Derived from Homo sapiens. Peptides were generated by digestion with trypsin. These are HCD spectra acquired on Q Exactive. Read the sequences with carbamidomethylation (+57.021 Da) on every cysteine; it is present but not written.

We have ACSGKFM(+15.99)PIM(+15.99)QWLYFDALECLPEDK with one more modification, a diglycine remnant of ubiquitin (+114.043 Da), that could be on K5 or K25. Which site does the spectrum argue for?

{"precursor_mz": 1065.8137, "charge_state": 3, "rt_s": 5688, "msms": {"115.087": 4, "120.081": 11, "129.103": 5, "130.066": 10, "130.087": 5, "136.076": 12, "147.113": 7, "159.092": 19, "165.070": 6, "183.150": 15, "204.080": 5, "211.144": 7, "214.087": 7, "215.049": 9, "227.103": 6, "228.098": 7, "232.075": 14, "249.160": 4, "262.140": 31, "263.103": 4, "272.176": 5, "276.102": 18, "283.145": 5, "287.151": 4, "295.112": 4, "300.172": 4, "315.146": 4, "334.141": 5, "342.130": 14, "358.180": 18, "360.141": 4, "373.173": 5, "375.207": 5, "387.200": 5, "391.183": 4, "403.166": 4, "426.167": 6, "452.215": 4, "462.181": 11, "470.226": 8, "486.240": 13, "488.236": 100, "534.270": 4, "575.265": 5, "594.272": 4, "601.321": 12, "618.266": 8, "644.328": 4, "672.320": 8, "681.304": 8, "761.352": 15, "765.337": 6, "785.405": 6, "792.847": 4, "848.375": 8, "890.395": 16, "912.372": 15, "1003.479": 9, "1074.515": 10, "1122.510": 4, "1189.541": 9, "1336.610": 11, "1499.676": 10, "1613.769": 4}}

y2 at 262.140, y4 at 488.236 and y7 at 890.395 can be matched with the modification on K5, but not with it on K25. It is on K5, making the peptide ACSGK(+114.04)FM(+15.99)PIM(+15.99)QWLYFDALECLPEDK.

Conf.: almost certain
Peak assignments:
120.081  Imm-F
129.103  y1-H2O
130.087  y1-NH3
136.076  Imm-Y
147.113  y1
159.092  Imm-W
183.150  PI-CO internal
204.080  a2
211.144  PI internal
227.103  PE internal
232.075  b2
262.140  y2
263.103  FD internal
272.176  WL-CO internal
276.102  M(+15.99)Q internal
287.151  QW-CO internal
295.112  FM(+15.99) internal
300.172  WL internal
315.146  QW internal
334.141  FDA internal
342.130  PED internal
358.180  M(+15.99)PI internal
373.173  y3-H2O
387.200  SGK(+114.04) internal
391.183  y3
403.166  LEC internal
426.167  YFD internal
462.181  M(+15.99)QW internal
470.226  y4-H2O
486.240  PIM(+15.99)Q internal
488.236  y4
534.270  SGK(+114.04)F internal
575.265  IM(+15.99)QW internal
594.272  GK(+114.04)FM(+15.99) internal
601.321  y5
618.266  b5
672.320  PIM(+15.99)QW internal
761.352  y6
765.337  b6
785.405  PIM(+15.99)QWL internal
848.375  b7-CH4SO
890.395  y7
912.372  b7
1003.479  y8
1074.515  y9
1122.510  b9
1189.541  y10
1336.610  y11
1499.676  y12